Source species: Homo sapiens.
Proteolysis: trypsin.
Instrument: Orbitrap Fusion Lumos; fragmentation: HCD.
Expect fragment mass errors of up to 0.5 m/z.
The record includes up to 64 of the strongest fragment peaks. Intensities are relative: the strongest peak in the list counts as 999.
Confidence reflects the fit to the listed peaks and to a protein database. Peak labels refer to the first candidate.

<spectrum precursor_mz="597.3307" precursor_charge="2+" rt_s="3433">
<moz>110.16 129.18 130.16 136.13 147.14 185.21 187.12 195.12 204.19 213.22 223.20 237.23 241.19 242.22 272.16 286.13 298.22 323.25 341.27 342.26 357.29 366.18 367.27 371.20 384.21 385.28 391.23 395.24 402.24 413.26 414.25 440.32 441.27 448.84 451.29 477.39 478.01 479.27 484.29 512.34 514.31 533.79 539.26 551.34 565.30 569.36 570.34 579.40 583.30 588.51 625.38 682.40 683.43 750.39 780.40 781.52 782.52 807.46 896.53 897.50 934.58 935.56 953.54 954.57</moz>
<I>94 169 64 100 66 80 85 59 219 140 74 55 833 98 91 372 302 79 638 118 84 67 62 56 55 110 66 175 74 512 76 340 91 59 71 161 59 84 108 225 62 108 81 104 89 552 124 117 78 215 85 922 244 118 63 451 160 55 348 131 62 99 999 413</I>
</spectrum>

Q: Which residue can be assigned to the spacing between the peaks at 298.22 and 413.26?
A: Here the gap is 115.04, a match for aspartate (D) with its residue mass of 115.03.

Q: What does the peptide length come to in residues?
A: Peptide length = 11 residues.

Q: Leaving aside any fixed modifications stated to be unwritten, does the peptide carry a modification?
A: Yes. On the peptide: formylation on the N-terminus.

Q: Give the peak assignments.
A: y1 +K (147.14); y2 +G (204.19); y3 +H (341.27); y4 +V (440.32); y5 +E (569.36); y6 +I (682.40); y7 +V (781.52); y7++ (391.23); y8 +D (896.53); y8++ (448.84); y9 +G (953.54); y9++ (477.39); y10++ +L (533.79); b2 +[+27.9949]-VL (241.19); b3 +G (298.22); b4 +D (413.26); b5 +V (512.34); b6 +I (625.38); y1-H2O (129.18); y2-NH3 (187.12); y3-H2O (323.25); y5-H2O (551.34); y9-H2O (935.56); b2-H2O (223.20); b4-H2O (395.24); a2 (213.22); a4 (385.28); a5 (484.29); parent-H2O++ (588.51); immonium H (110.16); b4 13C (414.25); y4 13C (441.27); y5 13C (570.34); y6 13C (683.43); y7 13C (782.52); y8 13C (897.50); y9 13C (954.57)

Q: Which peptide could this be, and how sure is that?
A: [+27.9949]-VLGDVIEVHGK - fairly confident, 85%

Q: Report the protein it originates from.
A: Alpha-crystallin B chain (CRYAB, P02511), residues 93 to 103.